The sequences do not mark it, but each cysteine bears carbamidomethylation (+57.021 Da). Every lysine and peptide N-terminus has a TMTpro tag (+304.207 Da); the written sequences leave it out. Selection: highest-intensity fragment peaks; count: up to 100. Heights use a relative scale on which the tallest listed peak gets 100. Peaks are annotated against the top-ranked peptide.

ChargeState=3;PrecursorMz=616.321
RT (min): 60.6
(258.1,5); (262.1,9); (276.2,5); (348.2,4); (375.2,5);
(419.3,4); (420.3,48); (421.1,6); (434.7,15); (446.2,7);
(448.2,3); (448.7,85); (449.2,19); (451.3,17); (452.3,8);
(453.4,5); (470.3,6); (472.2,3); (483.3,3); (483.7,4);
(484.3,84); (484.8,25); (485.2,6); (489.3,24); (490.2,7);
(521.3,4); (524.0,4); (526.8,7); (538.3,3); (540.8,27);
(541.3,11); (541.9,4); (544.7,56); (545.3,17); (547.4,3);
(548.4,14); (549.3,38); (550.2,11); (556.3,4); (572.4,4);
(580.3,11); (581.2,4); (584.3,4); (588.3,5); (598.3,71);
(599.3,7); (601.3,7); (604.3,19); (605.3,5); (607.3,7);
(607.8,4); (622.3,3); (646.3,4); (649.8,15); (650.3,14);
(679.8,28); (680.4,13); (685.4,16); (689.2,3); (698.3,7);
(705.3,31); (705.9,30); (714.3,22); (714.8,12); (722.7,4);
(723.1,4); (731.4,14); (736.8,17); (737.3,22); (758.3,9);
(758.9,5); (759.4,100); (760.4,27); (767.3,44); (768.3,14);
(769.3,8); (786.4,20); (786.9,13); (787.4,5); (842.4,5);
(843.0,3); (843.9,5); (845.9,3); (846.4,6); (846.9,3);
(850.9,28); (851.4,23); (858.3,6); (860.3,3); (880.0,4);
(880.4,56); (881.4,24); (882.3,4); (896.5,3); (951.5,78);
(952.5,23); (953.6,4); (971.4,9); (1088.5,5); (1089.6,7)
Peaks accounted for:
m/z 451.3: y1
m/z 598.3: y2
m/z 685.4: y3
m/z 1088.5: y6
m/z 544.7: y6²⁺
m/z 601.3: y7²⁺
m/z 649.8: y8²⁺
m/z 714.3: y9²⁺
m/z 420.3: b1
m/z 549.3: b2
m/z 646.3: b3
m/z 759.4: b4
m/z 580.3: y2-H2O
m/z 521.3: a2
m/z 421.1: b1 13C
m/z 550.2: b2 13C
m/z 581.2: y2-H2O 13C
m/z 599.3: y2 13C
m/z 760.4: b4 13C
Ranked matches:
1. DEPINCESFK (prob. 0.95)
Modifications: only the fixed ones
Intensity explained: 30%
Bond coverage: 7 of 9
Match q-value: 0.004
Species: Homo sapiens
Measured neutral mass: 1845.941 Da
Order taken from the database: N5-E7

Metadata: The biological material was derived from Homo sapiens. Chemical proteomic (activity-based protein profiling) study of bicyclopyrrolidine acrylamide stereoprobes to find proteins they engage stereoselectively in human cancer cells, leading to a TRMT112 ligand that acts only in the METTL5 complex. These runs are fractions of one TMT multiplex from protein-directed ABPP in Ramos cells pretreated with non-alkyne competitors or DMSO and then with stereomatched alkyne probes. Sample conditions: strain: Ramos; material: cells; extract: streptavidin enrichment of probe-labelled proteins (protein-directed ABPP); method: TMT multiplex, MS3, Orbitrap; multiplexed conditions: DMSO or competitors FWG-1A, FWG-1B, FWG-2A, FWG-2B (50 µM, 3 h) followed by alkyne probes FWG-3A, FWG-3B, FWG-4A, FWG-4B (10 µM, 1 h); fraction: 04. Digested with trypsin. Which fragmentation method? CID. The fragment scans are low resolution (about ±0.5 m/z).